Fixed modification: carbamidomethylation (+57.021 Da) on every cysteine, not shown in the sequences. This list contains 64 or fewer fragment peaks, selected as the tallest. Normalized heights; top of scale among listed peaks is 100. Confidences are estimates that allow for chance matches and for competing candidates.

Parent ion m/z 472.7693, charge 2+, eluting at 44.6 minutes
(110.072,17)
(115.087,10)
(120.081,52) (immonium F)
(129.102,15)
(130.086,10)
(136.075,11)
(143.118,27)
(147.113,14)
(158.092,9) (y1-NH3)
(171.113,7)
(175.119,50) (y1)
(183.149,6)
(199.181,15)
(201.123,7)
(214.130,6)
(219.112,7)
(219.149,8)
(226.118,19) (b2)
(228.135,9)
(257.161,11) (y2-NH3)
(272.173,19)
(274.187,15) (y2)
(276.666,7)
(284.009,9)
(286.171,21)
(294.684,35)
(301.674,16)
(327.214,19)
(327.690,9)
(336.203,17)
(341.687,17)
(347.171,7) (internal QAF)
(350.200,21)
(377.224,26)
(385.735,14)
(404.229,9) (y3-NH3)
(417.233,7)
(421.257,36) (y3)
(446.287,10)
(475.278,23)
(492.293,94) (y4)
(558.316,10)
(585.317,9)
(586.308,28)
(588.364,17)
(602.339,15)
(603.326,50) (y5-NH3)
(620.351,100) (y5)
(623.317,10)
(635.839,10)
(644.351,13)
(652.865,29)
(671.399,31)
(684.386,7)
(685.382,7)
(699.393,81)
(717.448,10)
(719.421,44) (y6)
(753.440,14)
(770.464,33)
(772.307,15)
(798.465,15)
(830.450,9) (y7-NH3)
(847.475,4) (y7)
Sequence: PQVQAFVR
How sure: 99%
Precursor mass error: +0.1 ppm | Explained intensity: 39% | Backbone bonds with an ion: 7 of 7 | Measured neutral mass: 943.524 Da | Order not shown by the fragments: none

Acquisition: Sampled organism(s): Homo sapiens. The technique used to fragment the peptides was HCD.